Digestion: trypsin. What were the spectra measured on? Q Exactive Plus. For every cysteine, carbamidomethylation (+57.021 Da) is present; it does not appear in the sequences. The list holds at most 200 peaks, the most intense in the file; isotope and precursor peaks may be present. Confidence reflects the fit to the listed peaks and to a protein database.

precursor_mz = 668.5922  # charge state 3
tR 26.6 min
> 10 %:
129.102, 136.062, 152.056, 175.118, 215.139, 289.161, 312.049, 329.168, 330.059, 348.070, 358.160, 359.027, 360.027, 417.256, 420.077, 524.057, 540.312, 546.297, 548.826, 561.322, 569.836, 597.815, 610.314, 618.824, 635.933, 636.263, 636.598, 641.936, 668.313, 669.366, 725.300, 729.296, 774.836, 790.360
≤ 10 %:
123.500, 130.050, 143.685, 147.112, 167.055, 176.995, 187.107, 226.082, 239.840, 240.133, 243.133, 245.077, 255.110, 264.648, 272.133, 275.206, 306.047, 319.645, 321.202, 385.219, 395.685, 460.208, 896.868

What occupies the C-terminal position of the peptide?
That is arginine (R).

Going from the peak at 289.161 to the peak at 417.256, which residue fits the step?
They sit 128.095 apart, and that matches lysine (K) (residue mass 128.095).

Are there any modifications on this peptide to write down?
Yes (phosphorylation on S5).

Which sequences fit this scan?
DRICS(+79.97)DEEEDEEKGGR, probability 99%

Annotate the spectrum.
- y1, 175.118
- b2-NH3, 255.110
- y5-H2O++, 264.648
- b2, 272.133
- y3, 289.161
- y6-H2O++, 329.168
- b3, 385.219
- y7++, 395.685
- y4, 417.256
- y8++, 460.208
- y5, 546.297
- p-H3PO4+++, 635.933
- p-H3PO4+++ isotope, 636.263
- p-H3PO4+++ 2nd isotope, 636.598
- b6-H3PO4, 729.296
- y7, 790.360

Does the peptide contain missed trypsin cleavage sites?
2; cleavage was missed after R2 and K13.

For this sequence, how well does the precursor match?
The error is -1.4 ppm, given a calculated m/z of 668.5931.

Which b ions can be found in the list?
b2 and b3.